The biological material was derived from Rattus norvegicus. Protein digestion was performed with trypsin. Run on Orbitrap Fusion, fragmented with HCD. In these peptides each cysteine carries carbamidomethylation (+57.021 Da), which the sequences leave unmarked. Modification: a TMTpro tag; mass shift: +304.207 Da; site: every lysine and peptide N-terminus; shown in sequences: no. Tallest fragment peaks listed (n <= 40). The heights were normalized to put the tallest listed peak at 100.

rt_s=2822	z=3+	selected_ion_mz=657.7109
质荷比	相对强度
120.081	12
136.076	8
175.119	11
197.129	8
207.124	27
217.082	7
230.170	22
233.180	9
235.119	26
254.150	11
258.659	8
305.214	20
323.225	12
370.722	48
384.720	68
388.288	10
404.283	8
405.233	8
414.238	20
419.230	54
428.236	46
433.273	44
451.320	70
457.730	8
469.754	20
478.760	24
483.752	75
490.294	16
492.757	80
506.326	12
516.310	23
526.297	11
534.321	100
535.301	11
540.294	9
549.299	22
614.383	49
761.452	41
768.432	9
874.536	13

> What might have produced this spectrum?
QTPHSEIIFYK 99%

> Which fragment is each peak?
y1 (451.32), y2 (614.38), y3 (761.45), y4 (874.54), b1 (433.27), b2 (534.32), b4 (768.43), b4²⁺ (384.72), b5²⁺ (428.24), b6²⁺ (492.76), b7²⁺ (549.30), b2-H2O (516.31), b5-H2O²⁺ (419.23), b6-H2O²⁺ (483.75), b7-H2O²⁺ (540.29), a2 (506.33), PH-CO internal (207.12), SE internal (217.08), PH internal (235.12), immonium F (120.08), immonium Y (136.08), intact tag (305.21)